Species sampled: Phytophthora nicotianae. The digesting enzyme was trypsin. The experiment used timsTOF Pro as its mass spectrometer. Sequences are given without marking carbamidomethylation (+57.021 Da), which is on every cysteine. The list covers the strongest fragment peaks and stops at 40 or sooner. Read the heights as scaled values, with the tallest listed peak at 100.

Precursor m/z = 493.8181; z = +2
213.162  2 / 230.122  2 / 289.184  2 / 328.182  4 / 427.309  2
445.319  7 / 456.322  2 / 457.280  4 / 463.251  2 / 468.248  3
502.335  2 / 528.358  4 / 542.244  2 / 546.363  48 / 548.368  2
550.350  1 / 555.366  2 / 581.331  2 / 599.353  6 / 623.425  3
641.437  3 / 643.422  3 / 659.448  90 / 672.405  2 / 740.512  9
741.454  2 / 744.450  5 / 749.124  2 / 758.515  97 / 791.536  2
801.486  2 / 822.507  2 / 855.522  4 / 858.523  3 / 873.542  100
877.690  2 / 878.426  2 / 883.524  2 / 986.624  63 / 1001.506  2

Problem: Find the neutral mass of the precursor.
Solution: It is 985.622 Da, since (m/z − 1.00728) × 2 gives that value.

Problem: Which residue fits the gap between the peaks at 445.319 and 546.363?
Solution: The interval measures 101.044 and matches threonine (T), residue mass 101.048.

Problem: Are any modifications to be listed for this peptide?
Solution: Negative.

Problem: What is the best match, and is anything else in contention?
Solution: LDVLTGLKK (prob. 0.99)

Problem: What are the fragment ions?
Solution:
213.16 int VL
445.32 y4
546.36 y5
581.33 b6-H2O
641.44 y6-H2O
659.45 y6
740.51 y7-H2O
758.52 y7
822.51 b8-H2O
873.54 y8
986.62 precursor

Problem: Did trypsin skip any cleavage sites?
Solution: 1, namely after K8.

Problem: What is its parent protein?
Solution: Adenylosuccinate synthetase (L915_01390, W2HMI9), residues 450 to 458 (not unique: other genes encoding it, 2).